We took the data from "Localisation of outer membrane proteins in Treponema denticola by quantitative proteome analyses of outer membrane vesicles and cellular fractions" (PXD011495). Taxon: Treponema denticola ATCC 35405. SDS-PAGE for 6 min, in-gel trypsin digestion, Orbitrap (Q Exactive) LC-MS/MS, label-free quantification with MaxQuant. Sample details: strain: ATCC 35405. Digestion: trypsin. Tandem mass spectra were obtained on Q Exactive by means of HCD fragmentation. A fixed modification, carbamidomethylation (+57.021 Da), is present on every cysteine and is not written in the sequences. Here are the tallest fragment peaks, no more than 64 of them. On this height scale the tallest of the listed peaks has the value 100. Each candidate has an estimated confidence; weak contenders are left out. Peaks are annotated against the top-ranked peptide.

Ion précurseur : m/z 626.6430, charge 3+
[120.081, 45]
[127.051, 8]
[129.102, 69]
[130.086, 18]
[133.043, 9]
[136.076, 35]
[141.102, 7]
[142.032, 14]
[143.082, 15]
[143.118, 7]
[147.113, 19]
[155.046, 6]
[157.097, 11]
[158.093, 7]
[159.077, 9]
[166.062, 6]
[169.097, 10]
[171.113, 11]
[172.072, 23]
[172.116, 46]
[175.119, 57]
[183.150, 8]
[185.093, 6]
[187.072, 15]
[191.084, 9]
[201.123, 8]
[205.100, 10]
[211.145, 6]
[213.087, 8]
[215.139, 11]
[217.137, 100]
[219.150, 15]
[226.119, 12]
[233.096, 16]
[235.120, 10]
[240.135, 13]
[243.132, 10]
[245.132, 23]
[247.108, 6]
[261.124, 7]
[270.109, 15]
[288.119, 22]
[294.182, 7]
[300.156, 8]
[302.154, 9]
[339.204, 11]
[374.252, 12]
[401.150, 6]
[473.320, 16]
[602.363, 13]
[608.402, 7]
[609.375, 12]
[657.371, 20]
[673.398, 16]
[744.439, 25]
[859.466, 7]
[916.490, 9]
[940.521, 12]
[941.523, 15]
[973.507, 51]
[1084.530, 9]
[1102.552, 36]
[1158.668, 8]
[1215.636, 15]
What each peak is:
- 175.119: y1 +R
- 374.252: y3 +AK
- 473.320: y4 +V
- 602.363: y5 +E
- 673.398: y6 +A
- 744.439: y7 +A
- 859.466: y8 +D
- 916.490: y9 +G
- 973.507: y10 +G
- 1102.552: y11 +E
- 1215.636: y12 +L
- 245.132: b2 +ML
- 302.154: b3 +G
- 158.093: y1-NH3
- 217.137: a2
- 270.109: int(GET-H2O)
- 288.119: int(GET)
- 300.156: int(LGE)
Suggested sequence: MLGETMLEGGDAAEVAKR (prob. 0.99)
Modifications: none; Formula: C77H132N22O28S2; Theoretical neutral mass: 1876.9023 Da; Intensity explained: 41%; Cleavages seen: 13 of 17; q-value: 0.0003; Protein: Alcohol dehydrogenase, iron-containing (TDE_0051, Q73RN4); Taxon: Treponema denticola; Measured neutral mass: 1876.907 Da; Order taken from the database: M1-L2, E4-M6, A16-K17